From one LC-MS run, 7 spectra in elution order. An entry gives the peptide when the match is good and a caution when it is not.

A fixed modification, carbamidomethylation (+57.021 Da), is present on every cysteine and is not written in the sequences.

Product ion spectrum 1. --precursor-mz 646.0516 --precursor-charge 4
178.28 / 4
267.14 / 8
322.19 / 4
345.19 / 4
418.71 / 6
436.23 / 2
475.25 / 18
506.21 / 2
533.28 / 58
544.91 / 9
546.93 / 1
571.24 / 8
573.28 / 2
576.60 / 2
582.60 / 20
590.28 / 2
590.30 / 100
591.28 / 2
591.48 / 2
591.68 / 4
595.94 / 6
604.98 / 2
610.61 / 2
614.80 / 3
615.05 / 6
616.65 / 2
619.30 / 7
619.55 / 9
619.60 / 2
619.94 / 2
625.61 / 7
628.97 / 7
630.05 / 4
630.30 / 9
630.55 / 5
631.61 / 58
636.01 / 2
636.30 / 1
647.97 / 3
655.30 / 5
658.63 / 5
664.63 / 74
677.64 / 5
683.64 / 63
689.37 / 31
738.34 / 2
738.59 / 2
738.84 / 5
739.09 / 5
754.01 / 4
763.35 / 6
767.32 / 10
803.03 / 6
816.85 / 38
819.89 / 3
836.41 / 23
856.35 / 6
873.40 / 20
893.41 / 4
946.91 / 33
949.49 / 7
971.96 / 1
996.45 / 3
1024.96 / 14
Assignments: 322.19 = y2, 436.23 = y3, 533.28 = y4, 267.14 = y4^2+, 590.30 = y5, 689.37 = y6, 345.19 = y6^2+, 836.41 = y7, 418.71 = y7^2+, 949.49 = y8, 475.25 = y8^2+, 767.32 = b15^2+, 816.85 = b16^2+, 544.91 = b16^3+, 873.40 = b17^2+, 582.60 = b17^3+, 946.91 = b18^2+, 631.61 = b18^3+, 996.45 = b19^2+, 664.63 = b19^3+, 1024.96 = b20^2+, 683.64 = b20^3+, 754.01 = b22^3+, 803.03 = b23^3+, 573.28 = y5-NH3, 630.05 = precursor-CH4SO^4+, 630.30 = precursor-CH4SO^4+ M+1, 630.55 = precursor-CH4SO^4+ M+2
Ranked matches: {"NTH[Oxidation]CSRPSGTSTSSGVLM[Oxidation]VGPNFR": "less likely", "NTHCSRP[Oxidation]SGTSTSSGVLM[Oxidation]VGPNFR": "less likely"}

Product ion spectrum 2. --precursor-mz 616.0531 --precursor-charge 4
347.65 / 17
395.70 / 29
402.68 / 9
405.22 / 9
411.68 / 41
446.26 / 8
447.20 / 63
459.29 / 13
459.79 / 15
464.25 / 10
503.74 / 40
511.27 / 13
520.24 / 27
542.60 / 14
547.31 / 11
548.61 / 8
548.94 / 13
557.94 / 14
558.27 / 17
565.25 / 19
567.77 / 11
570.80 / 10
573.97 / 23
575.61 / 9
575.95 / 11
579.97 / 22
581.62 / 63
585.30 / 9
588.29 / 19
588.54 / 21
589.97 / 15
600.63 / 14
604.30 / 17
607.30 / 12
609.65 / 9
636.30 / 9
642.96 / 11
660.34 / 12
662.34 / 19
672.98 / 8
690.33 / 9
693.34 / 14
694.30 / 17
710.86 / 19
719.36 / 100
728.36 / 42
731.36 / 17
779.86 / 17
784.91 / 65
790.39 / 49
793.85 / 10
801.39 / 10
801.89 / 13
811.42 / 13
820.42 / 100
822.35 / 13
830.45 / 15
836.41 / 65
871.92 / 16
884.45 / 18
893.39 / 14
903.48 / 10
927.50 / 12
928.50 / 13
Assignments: 446.26 = y4, 547.31 = y5, 662.34 = y6, 719.36 = y7, 790.39 = y8, 395.70 = y8^2+, 903.48 = y9, 728.36 = y13^2+, 784.91 = y14^2+, 820.42 = y15^2+, 884.45 = y16^2+, 589.97 = y16^3+, 405.22 = b3, 565.25 = b4, 694.30 = b5, 347.65 = b5^2+, 822.35 = b6, 411.68 = b6^2+, 893.39 = b7, 447.20 = b7^2+, 503.74 = b8^2+, 567.77 = b9^2+, 636.30 = b10^2+, 779.86 = b12^2+, 520.24 = b12^3+, 836.41 = b13^2+, 557.94 = b13^3+, 871.92 = b14^2+, 581.62 = b14^3+, 600.63 = b15^3+, 811.42 = y15-H2O^2+, 402.68 = b6-H2O^2+, 558.27 = b13^3+ M+1
Ranked matches: {"RFTCEQALQHPW[Trp->Kynurenin]IAGDTALDK": "highly likely"}
Modifications: oxidation to kynurenine on W12
Cleavages seen: 14 of 20

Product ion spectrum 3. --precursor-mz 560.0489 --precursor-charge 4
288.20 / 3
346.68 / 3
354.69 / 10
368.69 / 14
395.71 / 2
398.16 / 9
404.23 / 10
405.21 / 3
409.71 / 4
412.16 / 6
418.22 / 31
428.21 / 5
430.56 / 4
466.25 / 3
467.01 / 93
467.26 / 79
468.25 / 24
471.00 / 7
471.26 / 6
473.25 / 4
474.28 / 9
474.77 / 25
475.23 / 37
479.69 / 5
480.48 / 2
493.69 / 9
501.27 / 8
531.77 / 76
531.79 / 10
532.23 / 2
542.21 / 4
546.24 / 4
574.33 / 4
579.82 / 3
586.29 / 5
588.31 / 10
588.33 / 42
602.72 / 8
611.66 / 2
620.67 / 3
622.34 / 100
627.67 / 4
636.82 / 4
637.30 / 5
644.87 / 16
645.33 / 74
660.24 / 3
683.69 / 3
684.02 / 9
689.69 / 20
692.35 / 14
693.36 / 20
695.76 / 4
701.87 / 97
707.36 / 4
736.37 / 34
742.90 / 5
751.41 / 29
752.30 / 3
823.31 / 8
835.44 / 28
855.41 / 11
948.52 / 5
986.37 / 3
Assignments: 405.21 = y3, 475.23 = y7^2+, 531.77 = y8^2+, 588.31 = y9^2+, 645.33 = y10^2+, 430.56 = y10^3+, 701.87 = y11^2+, 468.25 = y11^3+, 751.41 = y12^2+, 501.27 = y12^3+, 689.69 = y17^3+, 637.30 = b6, 736.37 = b7, 368.69 = b7^2+, 835.44 = b8, 418.22 = b8^2+, 948.52 = b9, 474.77 = b9^2+, 531.79 = b10^2+, 588.33 = b11^2+, 644.87 = b12^2+, 611.66 = b16^3+, 636.82 = y10-NH3^2+, 693.36 = y11-NH3^2+, 742.90 = y12-NH3^2+, 409.71 = b8-NH3^2+, 466.25 = b9-NH3^2+, 579.82 = b11-NH3^2+
Ranked matches: {"AVQHSNVVINLIGREW[Oxidation]ETR": "more likely than not"}

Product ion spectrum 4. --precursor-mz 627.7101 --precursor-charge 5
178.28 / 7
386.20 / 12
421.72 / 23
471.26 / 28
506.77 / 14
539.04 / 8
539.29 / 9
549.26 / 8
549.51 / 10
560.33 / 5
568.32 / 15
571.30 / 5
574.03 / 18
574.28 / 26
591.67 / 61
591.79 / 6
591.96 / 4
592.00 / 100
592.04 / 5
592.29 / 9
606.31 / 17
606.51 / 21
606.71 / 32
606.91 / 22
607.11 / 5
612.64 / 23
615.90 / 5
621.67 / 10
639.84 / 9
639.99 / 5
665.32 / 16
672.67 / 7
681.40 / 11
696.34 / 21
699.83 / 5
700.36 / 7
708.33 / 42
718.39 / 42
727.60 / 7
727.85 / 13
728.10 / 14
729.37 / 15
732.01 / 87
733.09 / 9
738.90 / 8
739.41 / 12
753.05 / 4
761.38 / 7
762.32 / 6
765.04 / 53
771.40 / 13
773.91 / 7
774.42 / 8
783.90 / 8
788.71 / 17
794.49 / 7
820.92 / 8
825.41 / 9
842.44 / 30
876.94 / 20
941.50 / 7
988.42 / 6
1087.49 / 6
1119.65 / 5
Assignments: 665.32 = y16^3+, 708.33 = y17^3+, 732.01 = y18^3+, 765.04 = y19^3+, 788.71 = y20^3+, 700.36 = b7, 771.40 = b8, 842.44 = b9, 941.50 = b10, 825.41 = b9-NH3, 386.20 = internal NLSA
Ranked matches: {"LNLSASNAAVAELKPDCCIDDVIH[Oxidation]HEVK": "less likely", "LNLSASNAAVAELKPDCCIDDVIHH[Oxidation]EVK": "less likely", "LNLSASNAAVAELKP[Oxidation]DCCIDDVIHHEVK": "less likely"}

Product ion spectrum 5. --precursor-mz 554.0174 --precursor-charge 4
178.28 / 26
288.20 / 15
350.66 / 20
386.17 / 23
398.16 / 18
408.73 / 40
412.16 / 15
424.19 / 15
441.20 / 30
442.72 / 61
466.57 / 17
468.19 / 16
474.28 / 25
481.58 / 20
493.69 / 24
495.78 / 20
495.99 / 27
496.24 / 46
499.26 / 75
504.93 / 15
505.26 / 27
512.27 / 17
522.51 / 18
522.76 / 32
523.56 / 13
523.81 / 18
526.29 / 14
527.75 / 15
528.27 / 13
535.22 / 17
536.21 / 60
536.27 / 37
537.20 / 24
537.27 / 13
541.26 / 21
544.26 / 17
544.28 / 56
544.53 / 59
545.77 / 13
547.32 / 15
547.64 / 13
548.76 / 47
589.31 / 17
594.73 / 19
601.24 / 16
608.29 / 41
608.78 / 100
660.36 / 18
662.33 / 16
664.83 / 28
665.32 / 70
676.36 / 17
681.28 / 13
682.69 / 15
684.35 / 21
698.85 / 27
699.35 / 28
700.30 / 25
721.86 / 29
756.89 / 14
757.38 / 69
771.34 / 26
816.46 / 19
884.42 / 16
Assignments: 608.78 = y10^2+, 665.32 = y11^2+, 721.86 = y12^2+, 481.58 = y12^3+, 757.38 = y13^2+, 505.26 = y13^3+, 601.24 = b5, 700.30 = b6, 350.66 = b6^2+, 771.34 = b7, 386.17 = b7^2+, 884.42 = b8, 442.72 = b8^2+, 499.26 = b9^2+
Ranked matches: {"SHNDFVAILDLPEGEHQ[Deamidated]YK": "about even"}

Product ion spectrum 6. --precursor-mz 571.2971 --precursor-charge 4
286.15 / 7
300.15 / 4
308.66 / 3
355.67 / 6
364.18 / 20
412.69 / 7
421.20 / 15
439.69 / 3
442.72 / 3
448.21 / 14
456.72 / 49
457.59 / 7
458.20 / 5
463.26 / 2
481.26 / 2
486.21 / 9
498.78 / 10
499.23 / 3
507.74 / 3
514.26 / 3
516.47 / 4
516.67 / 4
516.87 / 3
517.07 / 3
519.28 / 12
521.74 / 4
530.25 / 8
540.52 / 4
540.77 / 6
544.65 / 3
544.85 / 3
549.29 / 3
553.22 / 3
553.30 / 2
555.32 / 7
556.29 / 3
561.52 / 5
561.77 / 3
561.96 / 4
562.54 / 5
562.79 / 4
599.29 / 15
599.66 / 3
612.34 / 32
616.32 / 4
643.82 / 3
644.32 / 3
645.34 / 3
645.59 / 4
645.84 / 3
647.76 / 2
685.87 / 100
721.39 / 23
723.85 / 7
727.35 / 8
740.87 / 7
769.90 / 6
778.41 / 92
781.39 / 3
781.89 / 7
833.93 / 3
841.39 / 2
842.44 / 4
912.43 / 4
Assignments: 463.26 = y8^2+, 498.78 = y9^2+, 555.32 = y10^2+, 612.34 = y11^2+, 685.87 = y12^2+, 457.59 = y12^3+, 721.39 = y13^2+, 481.26 = y13^3+, 778.41 = y14^2+, 519.28 = y14^3+, 842.44 = y15^2+, 561.96 = y15^3+, 599.66 = y16^3+, 486.21 = b4, 599.29 = b5, 300.15 = b5^2+, 727.35 = b6, 364.18 = b6^2+, 841.39 = b7, 421.20 = b7^2+, 912.43 = b8, 456.72 = b8^2+, 530.25 = b9^2+, 643.82 = b11^2+, 769.90 = y14-NH3^2+, 833.93 = y15-NH3^2+, 355.67 = b6-NH3^2+, 412.69 = b7-NH3^2+, 448.21 = b8-NH3^2+, 521.74 = b9-NH3^2+, 644.32 = b11^2+ M+1
Ranked matches: {"AHYNLQNAFNLAEQHLGLTK": "highly likely"}
Modifications: none
Cleavages seen: 9 of 19

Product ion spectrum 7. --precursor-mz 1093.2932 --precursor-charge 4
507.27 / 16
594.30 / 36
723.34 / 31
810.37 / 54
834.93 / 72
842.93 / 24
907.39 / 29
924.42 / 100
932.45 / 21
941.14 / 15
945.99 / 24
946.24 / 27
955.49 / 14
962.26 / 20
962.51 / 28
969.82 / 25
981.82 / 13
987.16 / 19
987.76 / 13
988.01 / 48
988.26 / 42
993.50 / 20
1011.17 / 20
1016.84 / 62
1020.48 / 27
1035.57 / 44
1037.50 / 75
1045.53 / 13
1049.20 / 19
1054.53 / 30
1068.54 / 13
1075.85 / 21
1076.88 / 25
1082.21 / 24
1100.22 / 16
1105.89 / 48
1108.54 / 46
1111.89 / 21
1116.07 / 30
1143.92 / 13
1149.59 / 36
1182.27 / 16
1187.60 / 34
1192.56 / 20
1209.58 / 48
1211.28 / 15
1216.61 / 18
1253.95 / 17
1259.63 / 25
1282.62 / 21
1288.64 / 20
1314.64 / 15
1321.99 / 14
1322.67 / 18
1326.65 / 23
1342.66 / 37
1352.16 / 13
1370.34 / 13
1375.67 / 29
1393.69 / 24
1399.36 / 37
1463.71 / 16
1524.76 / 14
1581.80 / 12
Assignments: 507.27 = y4, 594.30 = y5, 723.34 = y6, 810.37 = y7, 924.42 = y8, 1037.50 = y9, 1108.54 = y10, 1209.58 = y11, 1322.67 = y12, 834.93 = b15^2+, 1116.07 = b20^2+, 1524.76 = b28^2+, 1016.84 = b28^3+, 1054.53 = b29^3+, 1111.89 = b31^3+, 1149.59 = b32^3+, 1187.60 = b33^3+, 1216.61 = b34^3+, 1259.63 = b35^3+, 1288.64 = b36^3+, 1326.65 = b37^3+, 1375.67 = b38^3+, 1399.36 = b39^3+, 907.39 = y8-NH3, 1020.48 = y9-NH3, 1192.56 = y11-NH3, 1342.66 = y25-H2O^2+
Ranked matches: {"RAALPSHVVTM[Oxidation]LDNFPTNLHPM[Dioxidation]SQLSAAITALNSESNFAR": "less likely"}

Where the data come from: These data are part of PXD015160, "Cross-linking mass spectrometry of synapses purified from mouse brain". The sample derives from Mus musculus. The proteins had been digested by trypsin. Acquisition details: instrument LTQ Orbitrap, fragmentation CID.